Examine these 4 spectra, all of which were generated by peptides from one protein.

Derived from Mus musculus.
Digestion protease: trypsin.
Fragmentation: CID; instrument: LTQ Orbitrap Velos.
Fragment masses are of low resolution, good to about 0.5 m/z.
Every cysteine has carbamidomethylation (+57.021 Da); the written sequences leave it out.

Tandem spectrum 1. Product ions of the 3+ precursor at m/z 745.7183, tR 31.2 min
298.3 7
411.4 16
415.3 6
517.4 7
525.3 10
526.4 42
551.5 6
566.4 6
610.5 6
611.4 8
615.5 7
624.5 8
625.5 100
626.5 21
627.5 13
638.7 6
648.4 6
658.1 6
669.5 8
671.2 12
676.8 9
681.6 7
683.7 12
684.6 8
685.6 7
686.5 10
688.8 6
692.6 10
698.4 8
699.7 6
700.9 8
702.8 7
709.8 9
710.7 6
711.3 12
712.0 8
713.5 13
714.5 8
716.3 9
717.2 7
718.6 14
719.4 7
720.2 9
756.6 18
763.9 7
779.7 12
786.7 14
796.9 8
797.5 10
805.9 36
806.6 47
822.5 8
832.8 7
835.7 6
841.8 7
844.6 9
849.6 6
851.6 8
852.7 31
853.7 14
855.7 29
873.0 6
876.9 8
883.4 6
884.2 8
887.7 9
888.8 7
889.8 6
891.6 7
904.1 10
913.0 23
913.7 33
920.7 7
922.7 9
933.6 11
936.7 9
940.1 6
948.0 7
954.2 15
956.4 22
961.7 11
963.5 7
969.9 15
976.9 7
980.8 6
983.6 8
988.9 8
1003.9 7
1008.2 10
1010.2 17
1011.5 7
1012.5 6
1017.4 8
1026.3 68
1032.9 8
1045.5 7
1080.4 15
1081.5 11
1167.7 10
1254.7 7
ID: AIEYVHGYFSSEQVVDLLR[Label:13C(6)15N(4)] (confident)
Identified fragments: {"y2": 298.3, "y3": 411.4, "y4": 526.4, "y5": 625.5, "y5 iso1": 626.5, "b12++": 692.6, "b6": 713.5, "b13++": 756.6, "b14++": 805.9, "y7": 852.7, "y7 iso1": 853.7, "b15++": 855.7, "b16-H2O++": 904.1, "b16++": 913.0, "b8": 933.6, "y16++": 961.7, "b17++": 969.9, "y17++ or b18++": 1026.3, "b9": 1080.4, "b9 iso1": 1081.5, "b10": 1167.7, "b11": 1254.7}

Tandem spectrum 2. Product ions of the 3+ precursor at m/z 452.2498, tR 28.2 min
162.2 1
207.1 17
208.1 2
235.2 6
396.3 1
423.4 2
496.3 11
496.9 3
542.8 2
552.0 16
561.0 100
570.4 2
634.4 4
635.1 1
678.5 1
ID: SFETVLDEIR[Label:13C(6)15N(4)]K[Label:13C(6)15N(2)] (confident)
Identified fragments: {"a2": 207.1, "b2": 235.2, "y8++": 496.3, "y9-H2O++": 552.0, "y9++": 561.0, "y10++": 634.4}

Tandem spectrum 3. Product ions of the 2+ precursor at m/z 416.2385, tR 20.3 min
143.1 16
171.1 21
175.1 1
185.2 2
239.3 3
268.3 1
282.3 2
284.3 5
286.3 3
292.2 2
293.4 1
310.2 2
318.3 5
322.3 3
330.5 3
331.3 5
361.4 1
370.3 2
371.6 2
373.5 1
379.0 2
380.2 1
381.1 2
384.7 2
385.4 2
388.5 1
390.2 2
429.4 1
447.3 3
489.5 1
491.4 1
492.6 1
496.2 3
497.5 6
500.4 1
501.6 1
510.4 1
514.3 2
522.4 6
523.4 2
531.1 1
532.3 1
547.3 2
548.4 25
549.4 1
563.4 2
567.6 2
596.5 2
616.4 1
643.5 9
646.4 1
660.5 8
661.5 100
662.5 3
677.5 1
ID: AVLTEYK[Label:13C(6)15N(2)] (confident)
Identified fragments: {"a2": 143.1, "b2": 171.1, "b3": 284.3, "y2": 318.3, "y5++": 331.3, "b4": 385.4, "y3": 447.3, "b5": 514.3, "y4": 548.4, "y4 iso1": 549.4, "y5-H2O": 643.5, "y5": 661.5, "y5 iso1": 662.5}

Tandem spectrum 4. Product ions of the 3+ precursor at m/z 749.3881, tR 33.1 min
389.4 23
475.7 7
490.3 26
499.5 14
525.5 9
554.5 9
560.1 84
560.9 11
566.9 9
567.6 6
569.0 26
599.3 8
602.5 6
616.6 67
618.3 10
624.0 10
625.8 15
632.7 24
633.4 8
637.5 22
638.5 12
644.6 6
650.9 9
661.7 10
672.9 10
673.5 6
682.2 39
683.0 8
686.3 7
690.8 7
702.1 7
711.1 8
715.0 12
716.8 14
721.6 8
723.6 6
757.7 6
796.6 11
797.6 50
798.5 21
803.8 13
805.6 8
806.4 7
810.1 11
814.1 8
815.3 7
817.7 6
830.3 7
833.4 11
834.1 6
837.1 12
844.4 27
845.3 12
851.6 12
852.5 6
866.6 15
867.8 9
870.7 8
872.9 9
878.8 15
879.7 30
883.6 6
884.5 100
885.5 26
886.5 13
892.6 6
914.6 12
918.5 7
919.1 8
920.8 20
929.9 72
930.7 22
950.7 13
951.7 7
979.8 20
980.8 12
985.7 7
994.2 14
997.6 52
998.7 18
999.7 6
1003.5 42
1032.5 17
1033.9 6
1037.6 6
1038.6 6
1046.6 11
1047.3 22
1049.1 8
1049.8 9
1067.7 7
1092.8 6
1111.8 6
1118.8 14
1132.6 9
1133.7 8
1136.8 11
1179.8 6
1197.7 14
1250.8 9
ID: M[Oxidation]VAVHPAEVVSILSCFTFSK[Label:13C(6)15N(2)] (confident)
Identified fragments: {"y3": 389.4, "y8++": 499.5, "b10++": 525.5, "b5": 554.5, "b11-H2O++": 560.1, "b11++": 569.0, "b12-H2O++": 616.6, "y5": 637.5, "b13++": 682.2, "b15-H2O++": 796.6, "y6": 797.6, "b15++": 805.6, "b8": 851.6, "b8 iso1": 852.5, "y7": 884.5, "y7 iso1": 885.5, "b17++": 929.9, "b9": 950.7, "b9 iso1": 951.7, "b18-H2O++": 994.2, "y8": 997.6, "y8 iso1": 998.7, "b19++": 1046.6, "y10": 1197.7}

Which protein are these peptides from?
Proline and serine-rich protein 1 (Proser1, Q5PRE5).

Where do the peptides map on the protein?
SFETVLDEIRK (5-15), AVLTEYK (16-22), AIEYVHGYFSSEQVVDLLR (25-43), MVAVHPAEVVSILSCFTFSK (62-81).

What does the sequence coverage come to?
Of 913 residues, they cover 57 (6%).